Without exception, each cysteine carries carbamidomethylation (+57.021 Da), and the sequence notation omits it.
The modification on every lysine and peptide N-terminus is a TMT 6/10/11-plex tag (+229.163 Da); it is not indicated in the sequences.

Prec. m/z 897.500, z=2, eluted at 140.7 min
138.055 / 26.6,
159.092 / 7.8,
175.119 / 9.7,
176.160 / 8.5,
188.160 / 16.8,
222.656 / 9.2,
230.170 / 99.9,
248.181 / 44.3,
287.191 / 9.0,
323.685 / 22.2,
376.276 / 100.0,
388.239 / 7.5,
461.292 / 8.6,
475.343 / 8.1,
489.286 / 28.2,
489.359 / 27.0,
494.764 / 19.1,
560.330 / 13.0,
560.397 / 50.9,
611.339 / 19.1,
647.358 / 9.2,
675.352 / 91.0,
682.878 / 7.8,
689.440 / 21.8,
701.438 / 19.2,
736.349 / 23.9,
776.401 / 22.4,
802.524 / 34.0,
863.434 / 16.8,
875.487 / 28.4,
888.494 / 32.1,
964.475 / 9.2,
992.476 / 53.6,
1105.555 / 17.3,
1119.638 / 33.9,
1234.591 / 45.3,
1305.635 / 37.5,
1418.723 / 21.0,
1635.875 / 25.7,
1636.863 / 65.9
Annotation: 376.276 is y1 +K, 489.359 is y2 +L, 560.397 is y3 +A, 689.440 is y4 +E, 802.524 is y5 +L, 1119.638 is y8 +TSE, 287.191 is b1 +G, 388.239 is b2 +T, 489.286 is b3 +T, 560.330 is b4 +A, 675.352 is b5 +D, 776.401 is b6 +T, 863.434 is b7 +S, 992.476 is b8 +E, 1105.555 is b9 +L, 1234.591 is b10 +E, 1305.635 is b11 +A, 1418.723 is b12 +L, 461.292 is a3, 647.358 is a5, 964.475 is a8, 888.494 is parent-H2O++, 230.170 is cleaved tag
Sequence: GTTADTSELEALK (99%)
Modified residues: only the fixed ones
Theoretical neutral mass: 1792.9824 Da
Matched intensity: 69%
Cleavages seen: 12 of 12
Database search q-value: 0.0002
From protein: Isoform 3 of Formin-1 (FMN1, Q68DA7-3)
Protein positions: 416-428

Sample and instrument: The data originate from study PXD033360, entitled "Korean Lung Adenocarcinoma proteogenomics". The origin of the sample is Homo sapiens. Recorded for this sample: material: lung tissue; clinical group: never-smoker lung adenocarcinoma without EGFR or ALK alteration; extract: tryptic peptides, high-pH reversed-phase fraction, global proteome; fraction: 24. Proteolysis: trypsin. Spectra were acquired by HCD fragmentation; the instrument was Q Exactive.